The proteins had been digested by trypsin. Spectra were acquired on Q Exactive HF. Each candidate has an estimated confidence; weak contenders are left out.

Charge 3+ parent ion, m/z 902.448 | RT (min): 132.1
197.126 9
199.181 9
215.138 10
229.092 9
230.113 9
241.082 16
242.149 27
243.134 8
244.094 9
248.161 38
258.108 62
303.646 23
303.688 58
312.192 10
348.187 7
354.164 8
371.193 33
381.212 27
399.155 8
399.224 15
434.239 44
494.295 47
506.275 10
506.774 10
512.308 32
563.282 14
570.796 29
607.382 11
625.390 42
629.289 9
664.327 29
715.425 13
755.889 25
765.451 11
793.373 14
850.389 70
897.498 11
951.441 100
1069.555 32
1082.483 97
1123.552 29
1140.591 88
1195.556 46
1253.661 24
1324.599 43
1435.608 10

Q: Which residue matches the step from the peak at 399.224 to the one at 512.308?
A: Observed difference: 113.084. Matching residue: leucine or isoleucine (L/I). Residue mass: 113.084.

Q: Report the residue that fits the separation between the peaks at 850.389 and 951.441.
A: Taking the difference yields 101.052, in agreement with threonine (T), residue mass 101.048.

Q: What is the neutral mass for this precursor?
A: Neutral mass = 3 × (m/z − 1.00728) = 2704.322 Da.

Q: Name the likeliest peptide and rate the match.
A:
#1 TPLSIISANNELQELMTGETEWTK	0.99

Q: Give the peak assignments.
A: y8 at 951.441 | y9 at 1082.483 | b11 at 1140.591 | y7 at 850.389 | internal QE at 258.108 | b5-H2O at 494.295 | y10 at 1195.556 | y3 at 434.239 | y11 at 1324.599 | b6 at 625.390 | y2 at 248.161 | internal ELQ at 371.193 | b5 at 512.308 | y5 at 664.327 | b11-NH3 at 1123.552 | b4-H2O at 381.212 | internal LQ at 242.149 | b12 at 1253.661 | b4 at 399.224 | y4 at 563.282 | y6 at 793.373 | b8-H2O at 765.451 | b6-H2O at 607.382 | b9 at 897.498 | b3 at 312.192 | internal EL-CO at 215.138 | internal NN at 229.092 | internal QE-CO at 230.113 | internal NE at 244.094 | internal EL at 243.134

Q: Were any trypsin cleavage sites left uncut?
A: None were missed.

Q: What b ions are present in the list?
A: b3, b4, b5, b6, b9, b11 and b12.

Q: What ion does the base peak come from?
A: m/z 951.441, ion y8, the last 8 residues (TGETEWTK), charge 1+.

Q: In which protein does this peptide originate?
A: histidine kinase (IGS65_003555, A0AAX1K4I9), residues 209 to 232.